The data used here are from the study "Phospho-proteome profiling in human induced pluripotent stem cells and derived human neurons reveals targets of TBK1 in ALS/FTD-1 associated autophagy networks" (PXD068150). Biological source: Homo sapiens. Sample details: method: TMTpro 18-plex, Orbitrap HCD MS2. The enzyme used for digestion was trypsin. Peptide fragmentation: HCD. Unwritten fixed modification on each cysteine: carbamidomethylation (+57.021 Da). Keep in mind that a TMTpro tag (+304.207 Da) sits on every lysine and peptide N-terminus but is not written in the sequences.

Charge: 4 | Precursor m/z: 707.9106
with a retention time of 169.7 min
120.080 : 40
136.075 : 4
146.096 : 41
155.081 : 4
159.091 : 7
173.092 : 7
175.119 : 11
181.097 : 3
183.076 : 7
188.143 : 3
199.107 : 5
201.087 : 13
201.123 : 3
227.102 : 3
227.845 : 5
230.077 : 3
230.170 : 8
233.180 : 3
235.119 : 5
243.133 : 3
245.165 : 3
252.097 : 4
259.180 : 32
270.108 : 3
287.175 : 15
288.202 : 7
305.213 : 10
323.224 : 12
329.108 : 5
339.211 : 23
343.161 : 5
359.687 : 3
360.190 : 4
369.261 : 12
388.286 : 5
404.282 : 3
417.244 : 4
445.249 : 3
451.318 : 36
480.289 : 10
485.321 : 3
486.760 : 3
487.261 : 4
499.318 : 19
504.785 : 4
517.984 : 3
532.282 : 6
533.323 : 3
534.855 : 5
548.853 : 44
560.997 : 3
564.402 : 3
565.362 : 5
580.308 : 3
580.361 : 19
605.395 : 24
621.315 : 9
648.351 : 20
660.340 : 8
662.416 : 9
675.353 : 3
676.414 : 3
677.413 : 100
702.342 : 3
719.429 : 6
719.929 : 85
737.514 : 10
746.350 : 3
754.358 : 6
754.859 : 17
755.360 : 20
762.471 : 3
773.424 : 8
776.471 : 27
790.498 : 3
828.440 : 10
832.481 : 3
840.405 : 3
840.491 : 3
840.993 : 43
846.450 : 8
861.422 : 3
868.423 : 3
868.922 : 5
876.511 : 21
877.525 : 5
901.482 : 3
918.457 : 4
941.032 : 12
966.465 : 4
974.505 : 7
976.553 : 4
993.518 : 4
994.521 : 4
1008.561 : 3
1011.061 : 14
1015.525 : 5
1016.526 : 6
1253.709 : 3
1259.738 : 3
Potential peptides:
- KPYVLNDLEAEASLPEK [high, 99%]
Mods: only the fixed ones
Precursor error: -0.7 ppm
Matched intensity: 55%
Protein's organism: Homo sapiens
Stretches of unproven order: P2-Y3
Marked peaks: 136.075 is imm. Y, 173.092 is internal-EA-CO, 183.076 is internal-EA-H2O, 199.107 is internal-PE-CO, 201.087 is internal-EA, 201.123 is internal-SL, 227.102 is internal-PE, 230.077 is internal-ND, 243.133 is internal-LE, 305.213 is intact tag, 339.211 is y3++, 343.161 is internal-LND, 360.190 is internal-PYV, 369.261 is b1++, 451.318 is y1+, 499.318 is b3++, 548.853 is b4++, 580.361 is y2+, 605.395 is b5++, 662.416 is b6++, 677.413 is y3+, 702.342 is internal-PYVLND, 719.929 is b7++, 737.514 is b1+, 776.471 is b8++, 790.498 is y4+, 832.481 is b9-NH3++, 840.993 is b9++, 876.511 is b10++, 877.525 is y5+, 941.032 is b11++, 976.553 is b12++, 1011.061 is b13-H2O++